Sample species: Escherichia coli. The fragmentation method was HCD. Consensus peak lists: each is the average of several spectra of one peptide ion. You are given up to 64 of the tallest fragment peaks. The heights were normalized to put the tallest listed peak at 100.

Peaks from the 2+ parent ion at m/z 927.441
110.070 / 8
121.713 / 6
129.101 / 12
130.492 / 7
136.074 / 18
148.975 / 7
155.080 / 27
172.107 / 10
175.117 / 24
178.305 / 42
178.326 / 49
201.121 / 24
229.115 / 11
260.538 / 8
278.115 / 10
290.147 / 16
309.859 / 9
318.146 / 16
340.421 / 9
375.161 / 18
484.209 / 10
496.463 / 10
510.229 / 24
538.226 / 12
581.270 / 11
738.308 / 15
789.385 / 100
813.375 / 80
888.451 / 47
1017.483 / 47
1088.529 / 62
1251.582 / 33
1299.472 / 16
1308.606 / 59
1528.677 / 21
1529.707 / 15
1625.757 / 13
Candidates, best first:
1) DLPGYGYAEVPEEMKR (secure, 99%)
Modifications: none
Formula: C82H124N20O27S
Calculated monoisotopic mass: 1852.8665 Da
Share of listed intensity explained: 69%
Organism: Escherichia coli
Order taken from the database: D1-L2, G4-Y5, P11-K15
Fragment annotation:
mz,ion
175.117,y1
789.385,y6
888.451,y7
1017.483,y8
1088.529,y9
1251.582,y10
1308.606,y11
1528.677,y13
1625.757,y14
813.375,y14^2+
229.115,b2
201.121,a2
155.080,internal PG
278.115,internal GYG
318.146,internal PGY
375.161,internal PGYG
538.226,internal PGYGY
136.074,Y immonium